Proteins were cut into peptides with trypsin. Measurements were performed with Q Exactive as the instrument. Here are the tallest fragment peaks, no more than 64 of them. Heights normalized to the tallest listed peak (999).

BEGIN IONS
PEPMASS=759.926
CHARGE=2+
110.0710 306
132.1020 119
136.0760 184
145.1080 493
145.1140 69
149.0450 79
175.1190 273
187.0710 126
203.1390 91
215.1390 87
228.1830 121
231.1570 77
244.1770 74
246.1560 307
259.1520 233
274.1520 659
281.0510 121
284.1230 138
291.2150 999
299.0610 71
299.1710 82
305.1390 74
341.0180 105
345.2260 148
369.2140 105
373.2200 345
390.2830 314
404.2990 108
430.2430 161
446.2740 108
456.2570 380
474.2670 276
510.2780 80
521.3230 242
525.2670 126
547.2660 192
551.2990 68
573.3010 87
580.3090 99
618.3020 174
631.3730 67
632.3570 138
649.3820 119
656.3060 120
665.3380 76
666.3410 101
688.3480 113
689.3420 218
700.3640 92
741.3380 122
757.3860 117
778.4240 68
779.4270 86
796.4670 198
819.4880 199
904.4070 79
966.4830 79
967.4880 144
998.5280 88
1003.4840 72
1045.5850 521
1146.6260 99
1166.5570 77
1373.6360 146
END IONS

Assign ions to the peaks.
{"y1 +K[iTRAQ4plex]": 291.22, "y2 +V": 390.28, "y3 +M": 521.32, "y4 +Q": 649.38, "y6 +GL": 819.49, "y8 +PE": 1045.59, "y9 +T": 1146.63, "b1 +[iTRAQ4plex]-E": 274.15, "b2 +V": 373.22, "b3 +T": 474.27, "b5 +PE": 700.36, "b6 +G": 757.39, "b8 +LQ": 998.53, "y4-18": 631.37, "y4-17": 632.36, "b3-18": 456.26, "a1": 246.16, "a2": 345.23, "a3": 446.27, "internal EG": 187.07, "internal PEG": 284.12, "internal GLQ": 299.17, "internal PEGLQ": 525.27, "internal PEGLQM": 656.31, "intact tag": 145.11}

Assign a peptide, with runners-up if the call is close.
[iTRAQ4plex]-EVTPEGLQMVK[iTRAQ4plex]
How sure: 99%
Other contenders: nothing close

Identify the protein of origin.
Bifunctional phosphoribosylaminoimidazole carboxylase/phosphoribosylaminoimidazole succinocarboxamide synthetase (Paics, Q9DCL9), residues 236 to 246.

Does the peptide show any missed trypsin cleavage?
It has none.